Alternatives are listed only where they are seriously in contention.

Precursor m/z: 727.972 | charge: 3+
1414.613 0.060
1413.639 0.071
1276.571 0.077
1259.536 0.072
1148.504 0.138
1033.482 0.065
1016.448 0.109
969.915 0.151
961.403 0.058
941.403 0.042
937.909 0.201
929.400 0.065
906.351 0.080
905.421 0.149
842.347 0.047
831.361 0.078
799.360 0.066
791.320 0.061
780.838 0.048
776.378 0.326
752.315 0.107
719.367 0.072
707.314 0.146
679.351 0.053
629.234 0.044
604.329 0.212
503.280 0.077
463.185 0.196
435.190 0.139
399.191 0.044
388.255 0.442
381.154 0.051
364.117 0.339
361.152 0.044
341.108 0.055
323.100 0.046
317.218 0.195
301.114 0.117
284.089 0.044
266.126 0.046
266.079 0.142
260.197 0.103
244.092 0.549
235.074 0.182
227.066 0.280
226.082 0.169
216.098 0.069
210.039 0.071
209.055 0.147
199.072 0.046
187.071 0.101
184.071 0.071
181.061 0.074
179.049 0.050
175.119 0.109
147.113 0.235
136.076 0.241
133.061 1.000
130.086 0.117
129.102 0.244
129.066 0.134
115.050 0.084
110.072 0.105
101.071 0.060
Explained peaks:
| m/z | ion |
|---|---|
| 147.113 | y1 |
| 260.197 | y2 |
| 317.218 | y3 |
| 388.255 | y4 |
| 503.280 | y5 |
| 604.329 | y6 |
| 719.367 | y7 |
| 776.378 | y8 |
| 905.421 | y9 |
| 1033.482 | y10 |
| 1148.504 | y11 |
| 1276.571 | y12 |
| 1413.639 | y13 |
| 707.314 | y13(2+) |
| 780.838 | y14(2+) |
| 831.361 | y15(2+) |
| 941.403 | y17(2+) |
| 969.915 | y18(2+) |
| 244.092 | b2 |
| 301.114 | b3 |
| 906.351 | b8 |
| 129.102 | y1-18 |
| 130.086 | y1-17 |
| 1016.448 | y10-17 |
| 1259.536 | y12-17 |
| 799.360 | y15-64(2+) |
| 937.909 | y18-64(2+) |
| 961.403 | y18-17(2+) |
| 226.082 | b2-18 |
| 227.066 | b2-17 |
| 284.089 | b3-17 |
| 341.108 | b4-17 |
| 842.347 | b8-64 |
| 216.098 | a2 |
| 115.050 | GG internal |
| 129.066 | AG internal |
| 187.071 | EG internal |
| 266.126 | HQ internal |
| 381.154 | HQD internal |
| 101.071 | imm. Q |
| 110.072 | imm. H |
| 136.076 | imm. Y |
Best match: DQGGYTM[+15.9949]HQDQEGDTDAGLK
Certainty: almost certain
Elemental formula: C87H132N26O38S
Calculated monoisotopic mass: 2180.8917 Da
Explained intensity: 65%
Cleavages seen: 17 of 19
Organism: Homo sapiens

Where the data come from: The biological source of the sample is Homo sapiens. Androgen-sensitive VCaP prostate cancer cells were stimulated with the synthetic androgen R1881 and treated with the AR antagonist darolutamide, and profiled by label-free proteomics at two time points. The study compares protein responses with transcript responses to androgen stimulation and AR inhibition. Conditions of this sample: strain: VCaP; material: prostate cancer cell line. The peptides come from proteins digested with trypsin. Fragmentation by HCD; spectra measured on Q Exactive Plus.